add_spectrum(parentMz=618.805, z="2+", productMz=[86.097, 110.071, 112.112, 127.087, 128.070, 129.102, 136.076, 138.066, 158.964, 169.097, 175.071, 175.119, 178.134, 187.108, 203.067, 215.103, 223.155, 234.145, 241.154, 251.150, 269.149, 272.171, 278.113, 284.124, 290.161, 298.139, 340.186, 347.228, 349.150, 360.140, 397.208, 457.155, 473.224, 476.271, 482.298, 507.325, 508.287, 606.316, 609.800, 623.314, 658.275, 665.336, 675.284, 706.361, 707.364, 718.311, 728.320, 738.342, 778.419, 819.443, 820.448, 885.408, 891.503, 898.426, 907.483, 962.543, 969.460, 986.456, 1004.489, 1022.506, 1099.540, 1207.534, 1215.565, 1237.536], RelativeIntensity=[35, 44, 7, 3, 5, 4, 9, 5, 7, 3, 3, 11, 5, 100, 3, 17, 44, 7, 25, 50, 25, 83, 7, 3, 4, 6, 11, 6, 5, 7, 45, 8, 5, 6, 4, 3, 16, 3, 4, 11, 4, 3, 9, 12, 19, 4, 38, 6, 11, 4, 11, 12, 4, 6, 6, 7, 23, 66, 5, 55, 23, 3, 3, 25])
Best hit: HLTFDDYIGR (confidence 0.99)
Monoisotopic mass: 1235.5935 Da; Bond coverage: 7 of 9; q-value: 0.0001; Protein: Poly(3-hydroxyalkanoate) polymerase subunit PhaC (phaC, A0A2K5ASV6); Location: 115-124; Taxon: Candidatus Nitrosocaldus; Measured neutral mass: 1235.595 Da; Order not fixed by the main ion series: Y7-G9
Marked peaks:
- 86.10: Imm-L/I
- 110.07: Imm-H
- 136.08: Imm-Y
- 175.12: y1+
- 223.16: a2+
- 251.15: b2+
- 508.29: y4+
- 609.80: prec-H2O++
- 623.31: y5+
- 738.34: y6+
- 885.41: y7+
- 986.46: y8+
- 1099.54: y9+

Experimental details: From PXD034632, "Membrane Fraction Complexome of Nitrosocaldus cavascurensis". The biological source of the sample is Candidatus Nitrosocaldus cavascurensis. The sample: material: cell membrane fraction; medium: freshwater medium with 1 mM ammonium chloride and 1 mM pyruvate; setting: bioreactor batch culture at 68 °C, pH 7.0; extract: n-dodecyl-beta-D-maltoside solubilized membrane proteins, blue-native PAGE gel bands. Digestion: trypsin. Recorded on Q Exactive HF. Fragment peaks have been charge-reduced to 1+ wherever their charge could be determined.